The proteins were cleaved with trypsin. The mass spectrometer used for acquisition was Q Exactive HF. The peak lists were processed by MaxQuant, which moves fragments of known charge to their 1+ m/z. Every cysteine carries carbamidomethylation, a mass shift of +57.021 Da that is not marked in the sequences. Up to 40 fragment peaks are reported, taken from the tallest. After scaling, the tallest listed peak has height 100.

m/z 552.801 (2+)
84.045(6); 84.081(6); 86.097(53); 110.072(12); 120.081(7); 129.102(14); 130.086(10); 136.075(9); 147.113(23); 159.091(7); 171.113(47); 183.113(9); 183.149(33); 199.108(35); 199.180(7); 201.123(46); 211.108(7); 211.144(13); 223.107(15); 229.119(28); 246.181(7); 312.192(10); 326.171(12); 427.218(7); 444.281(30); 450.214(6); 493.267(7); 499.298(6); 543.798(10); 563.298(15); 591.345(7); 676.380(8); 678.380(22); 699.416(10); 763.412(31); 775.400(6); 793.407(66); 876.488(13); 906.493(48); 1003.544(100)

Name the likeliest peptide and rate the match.
TPLDSFPTVK
Confidence: 0.99

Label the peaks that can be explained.
immonium K-NH3	84.081
immonium L/I	86.097
immonium F	120.081
y1-H2O	129.102
y1-NH3	130.086
y1	147.113
a2	171.113
internal TV-H2O	183.113
internal PL-CO	183.149
b2	199.108
internal TV	201.123
internal PL	211.144
internal LD	229.119
y2	246.181
b3	312.192
internal PLD	326.171
b4	427.218
y4	444.281
y9-H2O++	493.267
precursor-H2O++	543.798
y5	591.345
y6	678.380
y7-H2O	775.400
y7	793.407
y8	906.493
y9	1003.544

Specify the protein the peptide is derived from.
Protein SWOLLEN 1 (SWO1, F4JP43), residues 756 to 765; it is shared, with other genes numbering 5.

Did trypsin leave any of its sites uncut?
Missed cleavages: none.